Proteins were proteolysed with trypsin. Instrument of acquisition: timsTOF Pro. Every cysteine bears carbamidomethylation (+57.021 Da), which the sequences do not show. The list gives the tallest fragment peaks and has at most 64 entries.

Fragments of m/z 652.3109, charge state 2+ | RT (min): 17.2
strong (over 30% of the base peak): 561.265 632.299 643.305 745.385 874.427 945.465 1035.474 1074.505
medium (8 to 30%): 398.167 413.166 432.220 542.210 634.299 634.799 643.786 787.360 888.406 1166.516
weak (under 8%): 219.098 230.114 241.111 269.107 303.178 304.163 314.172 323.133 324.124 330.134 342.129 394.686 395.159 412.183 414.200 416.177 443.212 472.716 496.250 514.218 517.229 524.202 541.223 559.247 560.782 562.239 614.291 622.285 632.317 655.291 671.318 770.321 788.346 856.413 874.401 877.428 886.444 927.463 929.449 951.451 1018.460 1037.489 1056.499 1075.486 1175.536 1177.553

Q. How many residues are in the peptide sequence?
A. Number of residues: 11.

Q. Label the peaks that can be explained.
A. y2 +ER = 304.163, y3 +Q = 432.220, y4 +E = 561.265, y5 +A = 632.299, y6 +I = 745.385, y7 +E = 874.427, y8 +A = 945.465, y9 +E = 1074.505, b2 +QT = 230.114, y5-H2O = 614.291, y7-H2O = 856.413, y8-H2O = 927.463, y9-H2O = 1056.499, b3-NH3 = 342.129, b4-H2O = 412.183, b4-NH3 = 413.166, b5-H2O = 541.223, b5-NH3 = 542.210, b6-NH3 = 655.291, parent-H2O^2 = 643.305, internal AEI = 314.172, internal EAEI = 443.212

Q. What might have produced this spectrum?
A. QTEAEIAEQER [almost certain]
Probable co-eluting peptide: HMFTPEEEQR (2+), giving b2 = 269.107, y2 = 303.178, b3 = 416.177, y6 = 787.360, y7 = 888.406, y8 = 1035.474, y9 = 1166.516